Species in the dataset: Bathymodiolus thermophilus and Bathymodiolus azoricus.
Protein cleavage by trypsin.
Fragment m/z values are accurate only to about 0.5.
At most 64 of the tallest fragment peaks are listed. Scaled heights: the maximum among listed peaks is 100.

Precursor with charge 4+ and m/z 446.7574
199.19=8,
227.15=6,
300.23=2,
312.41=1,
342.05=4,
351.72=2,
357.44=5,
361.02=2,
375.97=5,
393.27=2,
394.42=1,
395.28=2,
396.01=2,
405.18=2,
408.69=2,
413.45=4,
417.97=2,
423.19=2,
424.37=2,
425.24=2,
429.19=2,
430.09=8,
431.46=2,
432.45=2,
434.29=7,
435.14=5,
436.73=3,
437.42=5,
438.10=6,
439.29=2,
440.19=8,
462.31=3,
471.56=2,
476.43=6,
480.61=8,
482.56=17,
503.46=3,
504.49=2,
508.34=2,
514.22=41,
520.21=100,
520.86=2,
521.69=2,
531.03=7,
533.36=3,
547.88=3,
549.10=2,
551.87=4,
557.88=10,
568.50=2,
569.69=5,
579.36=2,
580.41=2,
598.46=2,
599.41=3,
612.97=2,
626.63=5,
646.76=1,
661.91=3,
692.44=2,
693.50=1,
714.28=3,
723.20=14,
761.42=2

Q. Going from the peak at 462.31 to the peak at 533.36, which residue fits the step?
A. Delta = 71.05; match: alanine (A) (residue mass 71.04).

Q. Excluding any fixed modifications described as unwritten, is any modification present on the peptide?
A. None.

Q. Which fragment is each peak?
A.
199.19,a2
227.15,b2
413.45,b8++
437.42,b4
462.31,y4
480.61,y9++
482.56,y14+++
514.22,y15-H2O+++
520.21,y15+++
533.36,y5
557.88,y16+++
661.91,b13++
723.20,y14++
761.42,y7

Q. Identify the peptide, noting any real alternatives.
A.
- IIIPGHGHPTDLATITK	confident, 99%

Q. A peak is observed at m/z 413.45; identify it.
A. At m/z 413.45 the ion is b8++, which denotes the first 8 residues (IIIPGHGH), charge 2+.

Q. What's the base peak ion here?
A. For m/z 520.21, the assignment is y15+++: the last 15 residues (IPGHGHPTDLATITK), charge 3+.

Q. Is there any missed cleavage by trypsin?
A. The peptide contains none.

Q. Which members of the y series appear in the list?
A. y4, y5, y7, y9, y14, y15 and y16.